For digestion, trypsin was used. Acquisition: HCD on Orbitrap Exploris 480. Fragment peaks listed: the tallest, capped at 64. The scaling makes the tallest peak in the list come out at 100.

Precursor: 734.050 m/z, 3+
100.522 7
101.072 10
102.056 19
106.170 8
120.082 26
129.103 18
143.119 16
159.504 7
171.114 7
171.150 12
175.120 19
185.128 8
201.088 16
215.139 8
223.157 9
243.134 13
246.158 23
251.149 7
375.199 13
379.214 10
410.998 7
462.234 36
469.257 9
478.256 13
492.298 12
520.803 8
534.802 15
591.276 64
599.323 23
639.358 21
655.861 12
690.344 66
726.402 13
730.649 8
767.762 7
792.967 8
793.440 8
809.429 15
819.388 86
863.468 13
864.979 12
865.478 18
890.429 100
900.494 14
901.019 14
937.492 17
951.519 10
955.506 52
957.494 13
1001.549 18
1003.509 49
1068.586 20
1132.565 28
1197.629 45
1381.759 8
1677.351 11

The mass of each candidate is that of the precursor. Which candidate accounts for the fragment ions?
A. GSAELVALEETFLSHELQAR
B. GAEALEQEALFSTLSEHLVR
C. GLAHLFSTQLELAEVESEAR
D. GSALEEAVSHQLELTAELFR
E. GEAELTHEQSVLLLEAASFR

C

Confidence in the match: 99%
Labelled peaks: 101.072 imm(Q) | 102.056 imm(E) | 120.082 imm(F) | 143.119 a(2) | 171.114 b(2) | 175.120 y(1) | 185.128 int. LA | 201.088 int. AE | 215.139 int. LE-CO | 223.157 int. HL-CO | 243.134 int. LE | 246.158 y(2) | 251.149 int. HL | 375.199 y(3) | 379.214 b(4) | 462.234 y(4) | 469.257 b(9)-H2O^2+ | 478.256 b(9)^2+ | 492.298 b(5) | 534.802 b(10)^2+ | 591.276 y(5) | 599.323 b(11)^2+ | 639.358 b(6) | 655.861 b(12)^2+ | 690.344 y(6) | 726.402 b(7) | 809.429 b(8)-H2O | 819.388 y(7) | 890.429 y(8) | 937.492 b(9)-H2O | 955.506 b(9) | 1003.509 y(9) | 1068.586 b(10) | 1132.565 y(10) | 1197.629 b(11) | 1381.759 b(13)